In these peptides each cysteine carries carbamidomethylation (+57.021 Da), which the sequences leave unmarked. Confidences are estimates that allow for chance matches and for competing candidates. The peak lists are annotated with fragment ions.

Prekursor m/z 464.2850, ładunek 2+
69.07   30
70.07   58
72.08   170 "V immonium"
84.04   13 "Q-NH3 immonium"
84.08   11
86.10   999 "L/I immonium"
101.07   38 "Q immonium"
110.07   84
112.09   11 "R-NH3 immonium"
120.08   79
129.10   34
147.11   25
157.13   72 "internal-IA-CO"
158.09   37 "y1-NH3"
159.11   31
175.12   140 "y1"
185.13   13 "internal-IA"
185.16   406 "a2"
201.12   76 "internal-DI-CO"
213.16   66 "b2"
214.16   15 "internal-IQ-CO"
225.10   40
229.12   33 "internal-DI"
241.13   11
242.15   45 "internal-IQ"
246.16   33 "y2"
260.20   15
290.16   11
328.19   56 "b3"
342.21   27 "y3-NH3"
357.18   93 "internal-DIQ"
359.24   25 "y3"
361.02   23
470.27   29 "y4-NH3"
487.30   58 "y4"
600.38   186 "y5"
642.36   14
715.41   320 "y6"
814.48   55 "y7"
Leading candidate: IVDIQIAR (prob. 99%)
Mods: none | Formula: C41H74N12O12 | Bond coverage: 7 of 7 | Protein match: Chaperone protein ClpB (clpB, A0A1I7NUB9) | Protein positions: 774-781 | Precursor neutral mass: 926.555 Da | Order not fixed by the main ion series: none

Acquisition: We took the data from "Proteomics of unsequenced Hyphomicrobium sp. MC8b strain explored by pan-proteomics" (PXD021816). The sample under study is from Hyphomicrobium sp. MC8b. Conditions of this sample: strain: MC8b; material: cells; medium: mineral minimal medium; time: exponential phase; genome: PRJEB40967. Digestion was done with trypsin. The measurements were made on Q Exactive HF.